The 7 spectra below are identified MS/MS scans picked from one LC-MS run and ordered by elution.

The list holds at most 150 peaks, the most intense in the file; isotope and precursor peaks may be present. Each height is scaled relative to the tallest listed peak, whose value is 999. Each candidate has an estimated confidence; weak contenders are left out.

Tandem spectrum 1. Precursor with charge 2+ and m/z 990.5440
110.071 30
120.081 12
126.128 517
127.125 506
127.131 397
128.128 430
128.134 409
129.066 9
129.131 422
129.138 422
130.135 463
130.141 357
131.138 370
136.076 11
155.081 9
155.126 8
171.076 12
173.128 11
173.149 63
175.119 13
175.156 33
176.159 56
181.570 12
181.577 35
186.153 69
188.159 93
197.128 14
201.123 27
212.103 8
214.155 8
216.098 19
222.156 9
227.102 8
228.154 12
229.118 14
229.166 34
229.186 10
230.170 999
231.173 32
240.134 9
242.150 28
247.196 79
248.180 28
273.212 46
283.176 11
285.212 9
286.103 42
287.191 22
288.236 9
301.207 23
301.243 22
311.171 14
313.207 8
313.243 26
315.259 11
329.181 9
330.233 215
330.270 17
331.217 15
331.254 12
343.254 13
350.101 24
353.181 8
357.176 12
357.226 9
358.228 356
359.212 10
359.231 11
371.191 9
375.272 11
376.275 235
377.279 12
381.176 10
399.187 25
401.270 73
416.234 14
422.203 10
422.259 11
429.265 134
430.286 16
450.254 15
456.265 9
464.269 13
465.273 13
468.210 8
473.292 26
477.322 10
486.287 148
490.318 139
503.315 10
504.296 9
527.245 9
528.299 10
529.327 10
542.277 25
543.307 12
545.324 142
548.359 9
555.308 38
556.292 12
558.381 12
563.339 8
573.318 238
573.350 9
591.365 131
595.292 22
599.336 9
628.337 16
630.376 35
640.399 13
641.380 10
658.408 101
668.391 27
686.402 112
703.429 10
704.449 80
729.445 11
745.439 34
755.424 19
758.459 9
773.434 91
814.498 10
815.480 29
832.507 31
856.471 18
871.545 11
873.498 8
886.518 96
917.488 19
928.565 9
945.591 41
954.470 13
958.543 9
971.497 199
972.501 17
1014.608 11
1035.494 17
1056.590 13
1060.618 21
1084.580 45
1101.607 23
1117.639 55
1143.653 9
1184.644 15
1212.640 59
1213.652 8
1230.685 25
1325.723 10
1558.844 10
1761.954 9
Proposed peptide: [TMT6plex]-QAGSISM[Oxidation]DLQLTNK[TMT6plex], 99%
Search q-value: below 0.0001; Species: Mus musculus
Annotated peaks:
126.128: reporter
127.125: reporter
127.131: reporter
128.128: reporter
128.134: reporter
129.066: internal AG
129.131: reporter
129.138: reporter
130.135: reporter
130.141: reporter
131.138: reporter
173.128: internal SI-28
201.123: internal SI
214.155: internal LQ-28
216.098: internal TN
229.118: internal DL
230.170: intact tag
231.173: intact tag M+1
242.150: internal LQ
311.171: internal LTN-18
329.181: internal LTN
330.233: a(1)
350.101: internal SM[Oxidation]D
357.176: internal DLQ
358.228: b(1)
359.231: b(1) M+1
376.275: y(1)
377.279: y(1) M+1
401.270: a(2)
429.265: b(2)
473.292: y(2)-17
486.287: b(3)
490.318: y(2)
545.324: a(4)
555.308: b(4)-18
556.292: b(4)-17
573.318: b(4)
573.350: y(3)-18
591.365: y(3)
658.408: a(5)
668.391: b(5)-18
686.402: b(5)
704.449: y(4)
745.439: a(6)
755.424: b(6)-18
773.434: b(6)
814.498: y(5)-18
815.480: y(5)-17
832.507: y(5)
856.471: b(7)-64
928.565: y(6)-17
945.591: y(6)
958.543: precursor-64(2+)
971.497: b(8)-64
972.501: b(8)-64 M+1
1035.494: b(8)
1060.618: y(7)
1084.580: b(9)-64
1143.653: y(8)-64
1212.640: b(10)-64
1213.652: b(10)-64 M+1
1230.685: y(9)-64
1325.723: b(11)-64

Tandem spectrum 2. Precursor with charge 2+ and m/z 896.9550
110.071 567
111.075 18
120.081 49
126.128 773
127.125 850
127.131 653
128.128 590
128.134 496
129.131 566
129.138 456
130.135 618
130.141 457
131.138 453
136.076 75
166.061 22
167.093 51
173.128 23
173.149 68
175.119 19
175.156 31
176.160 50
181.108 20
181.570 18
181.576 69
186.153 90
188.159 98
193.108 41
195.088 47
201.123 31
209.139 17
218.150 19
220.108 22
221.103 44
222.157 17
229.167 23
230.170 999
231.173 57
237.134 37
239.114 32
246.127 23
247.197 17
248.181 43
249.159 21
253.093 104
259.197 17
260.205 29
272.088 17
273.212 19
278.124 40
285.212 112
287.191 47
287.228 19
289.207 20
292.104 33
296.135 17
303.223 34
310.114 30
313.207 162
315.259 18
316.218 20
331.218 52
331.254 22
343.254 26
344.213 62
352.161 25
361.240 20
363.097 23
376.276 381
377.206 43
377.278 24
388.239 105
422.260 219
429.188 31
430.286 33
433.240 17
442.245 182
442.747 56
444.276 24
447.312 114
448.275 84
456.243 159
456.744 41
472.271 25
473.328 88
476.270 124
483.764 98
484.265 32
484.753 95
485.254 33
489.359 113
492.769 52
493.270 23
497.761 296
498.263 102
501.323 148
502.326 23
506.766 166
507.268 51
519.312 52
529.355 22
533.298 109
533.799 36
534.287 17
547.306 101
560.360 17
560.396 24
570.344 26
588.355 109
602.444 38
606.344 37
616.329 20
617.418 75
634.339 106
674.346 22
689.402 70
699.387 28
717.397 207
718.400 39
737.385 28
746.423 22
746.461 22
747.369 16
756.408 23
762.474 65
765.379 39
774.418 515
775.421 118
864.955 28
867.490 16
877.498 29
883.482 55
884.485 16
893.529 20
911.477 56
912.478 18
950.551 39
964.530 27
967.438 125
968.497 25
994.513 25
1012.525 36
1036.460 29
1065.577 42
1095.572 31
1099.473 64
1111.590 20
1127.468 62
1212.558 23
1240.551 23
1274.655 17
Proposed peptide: [TMT6plex]-M[Oxidation]YASMSDC[Carbamidomethyl]LIK[TMT6plex], 90%
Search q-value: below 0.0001; Species: Mus musculus
Annotated peaks:
126.128: reporter
127.125: reporter
127.131: reporter
128.128: reporter
128.134: reporter
129.131: reporter
129.138: reporter
130.135: reporter
130.141: reporter
131.138: reporter
136.076: Y immonium
230.170: intact tag
231.173: intact tag M+1
376.276: y(1)
377.206: b(1)
377.278: y(1) M+1
476.270: b(2)-64
489.359: y(2)
547.306: b(3)-64
602.444: y(3)
634.339: b(4)-64
762.474: y(4)
765.379: b(5)-64
864.955: precursor-64(2+)
877.498: y(5)
964.530: y(6)
967.438: b(7)-64
1095.572: y(7)
1127.468: b(8)-64
1240.551: b(9)-64

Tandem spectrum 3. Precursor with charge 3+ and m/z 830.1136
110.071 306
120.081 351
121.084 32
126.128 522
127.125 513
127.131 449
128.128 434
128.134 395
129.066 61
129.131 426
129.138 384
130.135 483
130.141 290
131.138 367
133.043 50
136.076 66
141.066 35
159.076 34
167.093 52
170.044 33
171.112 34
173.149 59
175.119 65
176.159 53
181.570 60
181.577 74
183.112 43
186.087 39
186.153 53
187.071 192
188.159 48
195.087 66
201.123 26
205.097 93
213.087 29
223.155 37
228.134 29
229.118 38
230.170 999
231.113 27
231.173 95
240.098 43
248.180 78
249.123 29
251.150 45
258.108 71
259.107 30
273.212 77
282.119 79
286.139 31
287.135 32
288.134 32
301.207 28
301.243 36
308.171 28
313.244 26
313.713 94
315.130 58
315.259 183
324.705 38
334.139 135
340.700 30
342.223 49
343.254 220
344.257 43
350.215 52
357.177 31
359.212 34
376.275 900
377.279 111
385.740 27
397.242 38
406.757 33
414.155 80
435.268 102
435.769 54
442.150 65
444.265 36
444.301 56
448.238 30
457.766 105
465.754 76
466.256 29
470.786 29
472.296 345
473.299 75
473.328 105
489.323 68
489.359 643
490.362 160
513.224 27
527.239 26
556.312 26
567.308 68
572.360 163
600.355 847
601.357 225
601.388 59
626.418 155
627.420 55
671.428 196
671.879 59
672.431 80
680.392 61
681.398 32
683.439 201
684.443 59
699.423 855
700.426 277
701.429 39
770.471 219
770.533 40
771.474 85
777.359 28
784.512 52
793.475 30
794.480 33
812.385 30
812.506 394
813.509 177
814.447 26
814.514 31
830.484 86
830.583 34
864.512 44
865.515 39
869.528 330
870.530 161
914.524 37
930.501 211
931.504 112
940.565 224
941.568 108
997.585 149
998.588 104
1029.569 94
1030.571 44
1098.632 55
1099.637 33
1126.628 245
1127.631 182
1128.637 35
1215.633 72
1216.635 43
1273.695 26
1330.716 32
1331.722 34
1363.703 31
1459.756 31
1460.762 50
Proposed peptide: [TMT6plex]-IEQVIGAGEFGEVC[Carbamidomethyl]SGHLK[TMT6plex], 99%
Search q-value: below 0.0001; Species: Mus musculus
Annotated peaks:
110.071: H immonium
120.081: F immonium
121.084: F immonium M+1
126.128: reporter
127.125: reporter
127.131: reporter
128.128: reporter
128.134: reporter
129.066: internal GA
129.131: reporter
129.138: reporter
130.135: reporter
130.141: reporter
131.138: reporter
133.043: C(cam) immonium
159.076: internal GE-28
167.093: internal GH-28
171.112: internal IG
186.087: internal GAG
187.071: internal GE
195.087: internal GH
201.123: internal EV-28
205.097: internal FG
223.155: internal HL-28
228.134: internal QV
229.118: internal EV
230.170: intact tag
231.173: intact tag M+1
240.098: internal EQ-18
251.150: internal HL
258.108: internal EQ
282.119: internal SGH
286.139: internal GEV
308.171: internal GHL
313.713: y(3)(2+)
315.130: internal GAGE
315.259: a(1)
334.139: internal GEF
342.223: y(4)(2+)
343.254: b(1)
344.257: b(1) M+1
357.177: internal EQV
376.275: y(1)
377.279: y(1) M+1
385.740: y(5)(2+)
442.150: internal C[Carbamidomethyl]SGH
444.301: a(2)
465.754: y(6)(2+)
466.256: y(6)(2+) M+1
472.296: b(2)
473.299: b(2) M+1
489.359: y(2)
490.362: y(2) M+1
572.360: a(3)
600.355: b(3)
601.357: b(3) M+1
626.418: y(3)
627.420: y(3) M+1
671.428: a(4)
672.431: a(4) M+1
683.439: y(4)
684.443: y(4) M+1
699.423: b(4)
700.426: b(4) M+1
701.429: b(4) M+2
770.471: y(5)
771.474: y(5) M+1
784.512: a(5)
812.506: b(5)
813.509: b(5) M+1
814.514: b(5) M+2
869.528: b(6)
870.530: b(6) M+1
930.501: y(6)
931.504: y(6) M+1
940.565: b(7)
941.568: b(7) M+1
997.585: b(8)
998.588: b(8) M+1
1029.569: y(7)
1030.571: y(7) M+1
1098.632: a(9)
1099.637: a(9) M+1
1126.628: b(9)
1127.631: b(9) M+1
1128.637: b(9) M+2
1215.633: y(9)
1216.635: y(9) M+1
1273.695: b(10)
1330.716: b(11)
1331.722: b(11) M+1
1459.756: b(12)
1460.762: b(12) M+1

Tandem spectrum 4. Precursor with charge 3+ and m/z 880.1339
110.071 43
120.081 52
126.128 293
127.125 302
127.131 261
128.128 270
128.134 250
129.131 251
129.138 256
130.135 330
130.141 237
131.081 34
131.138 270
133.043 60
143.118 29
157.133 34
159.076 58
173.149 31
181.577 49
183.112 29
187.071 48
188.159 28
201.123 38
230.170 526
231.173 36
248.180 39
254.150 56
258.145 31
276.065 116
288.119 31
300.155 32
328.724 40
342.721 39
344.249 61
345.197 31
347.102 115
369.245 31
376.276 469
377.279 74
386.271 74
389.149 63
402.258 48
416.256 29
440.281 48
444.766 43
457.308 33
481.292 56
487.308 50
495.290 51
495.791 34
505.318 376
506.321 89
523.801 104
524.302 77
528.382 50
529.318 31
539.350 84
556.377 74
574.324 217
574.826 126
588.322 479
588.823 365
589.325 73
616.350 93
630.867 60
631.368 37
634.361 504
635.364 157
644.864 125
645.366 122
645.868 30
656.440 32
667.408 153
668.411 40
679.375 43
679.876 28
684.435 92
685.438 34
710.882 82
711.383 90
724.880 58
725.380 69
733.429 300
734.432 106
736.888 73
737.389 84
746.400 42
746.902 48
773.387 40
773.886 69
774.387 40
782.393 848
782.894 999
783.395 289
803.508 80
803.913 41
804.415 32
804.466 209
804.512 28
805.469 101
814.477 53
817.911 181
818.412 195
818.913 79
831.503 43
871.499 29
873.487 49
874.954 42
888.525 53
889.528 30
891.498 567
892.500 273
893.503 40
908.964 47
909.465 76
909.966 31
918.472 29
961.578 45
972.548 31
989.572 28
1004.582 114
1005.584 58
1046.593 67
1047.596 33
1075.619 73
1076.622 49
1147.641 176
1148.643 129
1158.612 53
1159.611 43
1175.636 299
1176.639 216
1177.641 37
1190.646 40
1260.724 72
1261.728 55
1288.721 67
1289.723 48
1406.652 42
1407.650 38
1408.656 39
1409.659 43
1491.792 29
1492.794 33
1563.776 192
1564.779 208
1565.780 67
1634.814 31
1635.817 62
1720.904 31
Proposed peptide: [TMT6plex]-RAVQFGTGELC[Carbamidomethyl]DAISAVEEK[TMT6plex], 99%
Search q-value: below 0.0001; Species: Mus musculus
Annotated peaks:
120.081: F immonium
126.128: reporter
127.125: reporter
127.131: reporter
128.128: reporter
128.134: reporter
129.131: reporter
129.138: reporter
130.135: reporter
130.141: reporter
131.081: internal GT-28
131.138: reporter
133.043: C(cam) immonium
159.076: internal GT
183.112: internal IS-18
187.071: internal GE
201.123: internal IS
230.170: intact tag
231.173: intact tag M+1
258.145: internal SAV
276.065: internal C[Carbamidomethyl]D
288.119: internal TGE
300.155: internal GEL
342.721: b(4)(2+)
347.102: internal C[Carbamidomethyl]DA
376.276: y(1)
377.279: y(1) M+1
386.271: b(1)
389.149: internal LC[Carbamidomethyl]D
416.256: b(5)(2+)
440.281: b(2)-17
444.766: b(6)(2+)
457.308: b(2)
487.308: y(2)-18
495.290: b(7)(2+)
495.791: b(7)(2+) M+1
505.318: y(2)
506.321: y(2) M+1
523.801: b(8)(2+)
524.302: b(8)(2+) M+1
528.382: a(3)
539.350: b(3)-17
556.377: b(3)
588.322: b(9)(2+)
588.823: b(9)(2+) M+1
589.325: b(9)(2+) M+2
616.350: y(3)-18
634.361: y(3)
635.364: y(3) M+1
644.864: b(10)(2+)
645.366: b(10)(2+) M+1
645.868: b(10)(2+) M+2
656.440: a(4)
667.408: b(4)-17
668.411: b(4)-17 M+1
684.435: b(4)
685.438: b(4) M+1
724.880: b(11)(2+)
725.380: b(11)(2+) M+1
733.429: y(4)
734.432: y(4) M+1
773.387: b(12)-18(2+)
773.886: b(12)-17(2+)
774.387: b(12)-17(2+) M+1
782.393: b(12)(2+)
782.894: b(12)(2+) M+1
783.395: b(12)(2+) M+2
803.508: a(5)
804.466: y(5)
805.469: y(5) M+1
814.477: b(5)-17
817.911: b(13)(2+)
818.412: b(13)(2+) M+1
818.913: b(13)(2+) M+2
831.503: b(5)
871.499: b(6)-17
873.487: y(6)-18
888.525: b(6)
889.528: b(6) M+1
891.498: y(6)
892.500: y(6) M+1
893.503: y(6) M+2
908.964: b(15)-18(2+)
909.465: b(15)-18(2+) M+1
909.966: b(15)-18(2+) M+2
961.578: a(7)
972.548: b(7)-17
989.572: b(7)
1004.582: y(7)
1005.584: y(7) M+1
1046.593: b(8)
1047.596: b(8) M+1
1075.619: y(8)
1076.622: y(8) M+1
1147.641: a(9)
1148.643: a(9) M+1
1158.612: b(9)-17
1159.611: b(9)-17 M+1
1175.636: b(9)
1176.639: b(9) M+1
1177.641: b(9) M+2
1190.646: y(9)
1260.724: a(10)
1261.728: a(10) M+1
1288.721: b(10)
1289.723: b(10) M+1
1563.776: b(12)
1564.779: b(12) M+1
1565.780: b(12) M+2
1634.814: b(13)

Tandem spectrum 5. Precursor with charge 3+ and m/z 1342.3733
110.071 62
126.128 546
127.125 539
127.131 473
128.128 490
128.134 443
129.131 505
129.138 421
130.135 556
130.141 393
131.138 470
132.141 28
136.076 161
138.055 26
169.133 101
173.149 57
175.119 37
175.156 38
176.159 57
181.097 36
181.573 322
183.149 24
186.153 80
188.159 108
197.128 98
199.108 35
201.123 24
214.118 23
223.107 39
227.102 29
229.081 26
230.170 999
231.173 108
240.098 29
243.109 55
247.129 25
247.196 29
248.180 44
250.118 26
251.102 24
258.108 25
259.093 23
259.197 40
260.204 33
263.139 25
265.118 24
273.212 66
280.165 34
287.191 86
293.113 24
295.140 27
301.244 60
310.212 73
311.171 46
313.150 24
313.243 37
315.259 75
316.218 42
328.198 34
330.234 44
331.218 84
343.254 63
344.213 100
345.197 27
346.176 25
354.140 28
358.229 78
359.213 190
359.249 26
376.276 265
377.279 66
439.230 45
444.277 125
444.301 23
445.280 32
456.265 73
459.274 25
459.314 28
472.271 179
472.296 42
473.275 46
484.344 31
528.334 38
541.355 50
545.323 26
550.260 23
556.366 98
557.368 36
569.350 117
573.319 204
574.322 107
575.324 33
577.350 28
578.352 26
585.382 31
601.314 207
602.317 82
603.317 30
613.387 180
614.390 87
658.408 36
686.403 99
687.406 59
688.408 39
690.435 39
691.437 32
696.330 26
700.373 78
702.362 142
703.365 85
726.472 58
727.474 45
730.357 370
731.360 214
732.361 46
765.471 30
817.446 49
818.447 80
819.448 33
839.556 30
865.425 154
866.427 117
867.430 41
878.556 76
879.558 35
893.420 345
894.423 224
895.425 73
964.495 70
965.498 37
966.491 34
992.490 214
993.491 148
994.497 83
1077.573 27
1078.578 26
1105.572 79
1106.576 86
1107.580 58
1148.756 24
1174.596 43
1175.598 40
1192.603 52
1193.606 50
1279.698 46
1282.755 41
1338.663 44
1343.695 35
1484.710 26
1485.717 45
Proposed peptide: [TMT6plex]-GGQEEYVLSYEPVNQQEVNYTRPVIILGPM[Oxidation]K[TMT6plex], 90%
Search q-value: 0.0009; Species: Mus musculus
Annotated peaks:
126.128: reporter
127.125: reporter
127.131: reporter
128.128: reporter
128.134: reporter
129.131: reporter
129.138: reporter
130.135: reporter
130.141: reporter
131.138: reporter
132.141: reporter M+1
136.076: Y immonium
230.170: intact tag
231.173: intact tag M+1
259.197: a(1)
287.191: b(1)
310.212: internal PVI
311.171: internal PVN
316.218: a(2)
344.213: b(2)
359.249: y(1)-17
376.276: y(1)
377.279: y(1) M+1
439.230: internal PVNQ
444.277: a(3)
445.280: a(3) M+1
459.314: y(2)-64
472.271: b(3)
473.275: b(3) M+1
556.366: y(3)-64
557.368: y(3)-64 M+1
573.319: a(4)
574.322: a(4) M+1
575.324: a(4) M+2
601.314: b(4)
602.317: b(4) M+1
603.317: b(4) M+2
613.387: y(4)-64
614.390: y(4)-64 M+1
696.330: internal PVNQQE
702.362: a(5)
703.365: a(5) M+1
726.472: y(5)-64
727.474: y(5)-64 M+1
730.357: b(5)
731.360: b(5) M+1
732.361: b(5) M+2
839.556: y(6)-64
865.425: a(6)
866.427: a(6) M+1
867.430: a(6) M+2
893.420: b(6)
894.423: b(6) M+1
895.425: b(6) M+2
964.495: a(7)
965.498: a(7) M+1
992.490: b(7)
993.491: b(7) M+1
994.497: b(7) M+2
1077.573: a(8)
1078.578: a(8) M+1
1105.572: b(8)
1106.576: b(8) M+1
1107.580: b(8) M+2
1148.756: y(9)-64
1174.596: b(9)-18
1175.598: b(9)-18 M+1
1192.603: b(9)
1193.606: b(9) M+1
1484.710: b(11)
1485.717: b(11) M+1

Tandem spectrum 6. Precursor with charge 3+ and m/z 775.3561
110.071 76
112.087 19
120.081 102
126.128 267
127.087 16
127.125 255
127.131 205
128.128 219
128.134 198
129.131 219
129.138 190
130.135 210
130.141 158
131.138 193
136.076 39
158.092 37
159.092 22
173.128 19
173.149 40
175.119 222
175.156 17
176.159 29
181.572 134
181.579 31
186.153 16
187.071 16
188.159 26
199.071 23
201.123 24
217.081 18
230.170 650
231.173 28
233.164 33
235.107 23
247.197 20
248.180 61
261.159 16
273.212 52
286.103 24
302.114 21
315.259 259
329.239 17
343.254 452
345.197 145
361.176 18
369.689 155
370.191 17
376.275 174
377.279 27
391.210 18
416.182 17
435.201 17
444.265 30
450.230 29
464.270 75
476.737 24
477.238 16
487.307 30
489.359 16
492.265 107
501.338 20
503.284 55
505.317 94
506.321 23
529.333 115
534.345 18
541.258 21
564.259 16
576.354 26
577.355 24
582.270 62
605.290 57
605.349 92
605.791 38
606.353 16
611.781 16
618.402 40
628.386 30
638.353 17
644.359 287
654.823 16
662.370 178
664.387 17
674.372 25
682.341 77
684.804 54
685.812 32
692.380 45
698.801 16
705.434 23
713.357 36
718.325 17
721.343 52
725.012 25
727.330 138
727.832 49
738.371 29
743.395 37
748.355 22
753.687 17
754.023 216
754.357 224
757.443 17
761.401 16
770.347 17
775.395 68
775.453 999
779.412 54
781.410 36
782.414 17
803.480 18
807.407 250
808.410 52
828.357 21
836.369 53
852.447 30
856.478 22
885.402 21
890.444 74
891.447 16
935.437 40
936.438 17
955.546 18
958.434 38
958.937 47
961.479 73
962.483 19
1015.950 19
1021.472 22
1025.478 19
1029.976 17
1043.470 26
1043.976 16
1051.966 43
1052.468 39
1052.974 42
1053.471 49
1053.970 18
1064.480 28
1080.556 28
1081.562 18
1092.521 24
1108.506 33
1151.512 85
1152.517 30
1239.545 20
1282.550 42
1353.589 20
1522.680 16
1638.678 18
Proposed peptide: [TMT6plex]-DFLSDM[Oxidation]AMSEVDRFMER, 99%
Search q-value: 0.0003; Species: Mus musculus
Annotated peaks:
112.087: R-17 immonium
120.081: F immonium
126.128: reporter
127.125: reporter
127.131: reporter
128.128: reporter
128.134: reporter
129.131: reporter
129.138: reporter
130.135: reporter
130.141: reporter
131.138: reporter
158.092: y(1)-17
175.119: y(1)
230.170: intact tag
231.173: intact tag M+1
345.197: b(1)
361.176: y(5)-17(2+)
369.689: y(5)(2+)
370.191: y(5)(2+) M+1
435.201: y(3)
464.270: a(2)
476.737: y(7)(2+)
477.238: y(7)(2+) M+1
492.265: b(2)
541.258: y(8)(2+)
564.259: y(4)-18
582.270: y(4)
605.349: b(3)
606.353: b(3) M+1
664.387: a(4)
674.372: b(4)-18
692.380: b(4)
721.343: y(5)-17
738.371: y(5)
754.023: precursor-64(3+)
754.357: precursor-64(3+) M+1
779.412: a(5)
807.407: b(5)
808.410: b(5) M+1
836.369: y(6)-17
890.444: b(6)-64
891.447: b(6)-64 M+1
935.437: y(7)-17
936.438: y(7)-17 M+1
961.479: b(7)-64
962.483: b(7)-64 M+1
1025.478: b(7)
1064.480: y(8)-17
1092.521: b(8)-64
1151.512: y(9)-17
1152.517: y(9)-17 M+1
1282.550: y(10)-17
1353.589: y(11)-17

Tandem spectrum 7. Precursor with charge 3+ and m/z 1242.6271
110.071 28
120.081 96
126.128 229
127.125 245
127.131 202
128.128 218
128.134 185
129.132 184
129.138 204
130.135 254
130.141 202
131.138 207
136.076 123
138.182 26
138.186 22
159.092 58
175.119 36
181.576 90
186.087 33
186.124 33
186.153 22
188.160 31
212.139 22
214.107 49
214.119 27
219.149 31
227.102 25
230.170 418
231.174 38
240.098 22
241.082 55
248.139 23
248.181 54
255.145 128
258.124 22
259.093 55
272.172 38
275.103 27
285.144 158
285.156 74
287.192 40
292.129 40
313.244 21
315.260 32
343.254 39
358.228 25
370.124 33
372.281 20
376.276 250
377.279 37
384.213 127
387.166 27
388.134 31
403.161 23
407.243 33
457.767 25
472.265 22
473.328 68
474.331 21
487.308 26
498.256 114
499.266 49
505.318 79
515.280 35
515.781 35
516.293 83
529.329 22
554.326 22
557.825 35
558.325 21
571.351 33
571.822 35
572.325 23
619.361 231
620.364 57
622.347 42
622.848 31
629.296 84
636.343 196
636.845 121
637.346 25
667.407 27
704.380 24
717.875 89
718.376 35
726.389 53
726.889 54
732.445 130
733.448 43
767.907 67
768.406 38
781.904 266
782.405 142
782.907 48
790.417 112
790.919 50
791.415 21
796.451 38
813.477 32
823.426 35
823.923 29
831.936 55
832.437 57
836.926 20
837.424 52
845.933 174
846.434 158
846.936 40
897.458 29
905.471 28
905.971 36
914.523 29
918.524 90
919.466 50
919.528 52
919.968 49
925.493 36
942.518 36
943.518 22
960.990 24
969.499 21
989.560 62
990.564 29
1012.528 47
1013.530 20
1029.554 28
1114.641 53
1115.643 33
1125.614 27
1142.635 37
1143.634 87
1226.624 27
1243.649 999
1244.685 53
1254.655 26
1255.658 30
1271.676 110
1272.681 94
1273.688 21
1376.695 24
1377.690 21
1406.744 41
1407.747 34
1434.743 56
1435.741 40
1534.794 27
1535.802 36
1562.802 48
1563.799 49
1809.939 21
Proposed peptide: [TMT6plex]-GQRLEESLEYQQFVANVEEEEAWINEK[TMT6plex], 99%
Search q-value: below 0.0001; Species: Mus musculus
Annotated peaks:
120.081: F immonium
126.128: reporter
127.125: reporter
127.131: reporter
128.128: reporter
128.134: reporter
129.132: reporter
129.138: reporter
130.135: reporter
130.141: reporter
131.138: reporter
136.076: Y immonium
159.092: W immonium
186.087: internal AN
186.124: internal NV-28
214.119: internal NV
230.170: intact tag
231.174: intact tag M+1
241.082: internal EE-18
258.124: internal AW
259.093: internal EE
285.156: internal VAN
287.192: b(1)
292.129: internal YQ
370.124: internal EEE-18
376.276: y(1)
377.279: y(1) M+1
387.166: internal EAW
388.134: internal EEE
407.243: b(5)(2+)
487.308: y(2)-18
505.318: y(2)
515.280: b(7)(2+)
515.781: b(7)(2+) M+1
554.326: b(3)-17
571.351: b(3)
571.822: b(8)(2+)
572.325: b(8)(2+) M+1
619.361: y(3)
620.364: y(3) M+1
636.343: b(9)(2+)
636.845: b(9)(2+) M+1
637.346: b(9)(2+) M+2
667.407: b(4)-17
717.875: b(10)(2+)
718.376: b(10)(2+) M+1
732.445: y(4)
733.448: y(4) M+1
781.904: b(11)(2+)
782.405: b(11)(2+) M+1
782.907: b(11)(2+) M+2
796.451: b(5)-17
813.477: b(5)
836.926: b(12)-18(2+)
837.424: b(12)-17(2+)
845.933: b(12)(2+)
846.434: b(12)(2+) M+1
846.936: b(12)(2+) M+2
914.523: a(6)
918.524: y(5)
919.466: b(13)(2+)
919.528: y(5) M+1
919.968: b(13)(2+) M+1
925.493: b(6)-17
942.518: b(6)
943.518: b(6) M+1
989.560: y(6)
990.564: y(6) M+1
1012.528: b(7)-17
1013.530: b(7)-17 M+1
1029.554: b(7)
1114.641: a(8)
1115.643: a(8) M+1
1125.614: b(8)-17
1142.635: b(8)
1254.655: b(9)-17
1255.658: b(9)-17 M+1
1271.676: b(9)
1272.681: b(9) M+1
1273.688: b(9) M+2
1376.695: y(9)
1377.690: y(9) M+1
1406.744: a(10)
1407.747: a(10) M+1
1434.743: b(10)
1435.741: b(10) M+1
1562.802: b(11)
1563.799: b(11) M+1

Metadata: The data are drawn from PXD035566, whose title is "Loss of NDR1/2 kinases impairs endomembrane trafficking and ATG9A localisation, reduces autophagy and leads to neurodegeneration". The analysed material came from Mus musculus. The study asks how loss of the kinases NDR1 and NDR2 in neurons affects brain proteostasis, endocytosis and autophagy. Hippocampi from five neuron-specific Ndr1/2 double knockout mice and five control littermates at postnatal day 20 were TMT 10-plex labelled and analysed for total proteome and phosphoproteome. Only two runs are deposited: one high-pH fraction of the total proteome acquired with two fragmentation methods. The digesting enzyme was trypsin. The instrument was Orbitrap Eclipse, and the fragmentation method was HCD.